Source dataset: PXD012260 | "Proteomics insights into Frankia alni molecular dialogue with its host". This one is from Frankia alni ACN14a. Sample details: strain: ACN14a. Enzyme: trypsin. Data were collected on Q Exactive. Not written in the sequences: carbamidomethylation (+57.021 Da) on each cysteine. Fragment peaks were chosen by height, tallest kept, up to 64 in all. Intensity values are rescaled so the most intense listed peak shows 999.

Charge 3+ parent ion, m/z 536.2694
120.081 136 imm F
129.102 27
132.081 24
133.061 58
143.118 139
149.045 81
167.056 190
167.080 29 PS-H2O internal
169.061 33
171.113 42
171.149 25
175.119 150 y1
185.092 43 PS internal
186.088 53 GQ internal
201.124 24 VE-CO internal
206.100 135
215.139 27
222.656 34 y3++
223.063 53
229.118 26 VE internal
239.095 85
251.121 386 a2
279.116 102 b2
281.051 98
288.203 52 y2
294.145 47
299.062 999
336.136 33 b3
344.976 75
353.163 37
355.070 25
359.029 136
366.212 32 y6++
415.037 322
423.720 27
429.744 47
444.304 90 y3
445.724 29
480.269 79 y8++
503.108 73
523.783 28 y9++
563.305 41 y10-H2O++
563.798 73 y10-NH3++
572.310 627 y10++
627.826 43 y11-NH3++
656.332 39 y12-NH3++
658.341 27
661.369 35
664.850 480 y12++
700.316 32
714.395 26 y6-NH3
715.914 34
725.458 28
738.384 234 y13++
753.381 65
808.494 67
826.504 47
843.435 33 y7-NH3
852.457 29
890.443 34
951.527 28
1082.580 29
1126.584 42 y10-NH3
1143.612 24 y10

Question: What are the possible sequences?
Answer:
#1 MFGQPSVETADRLR, 0.99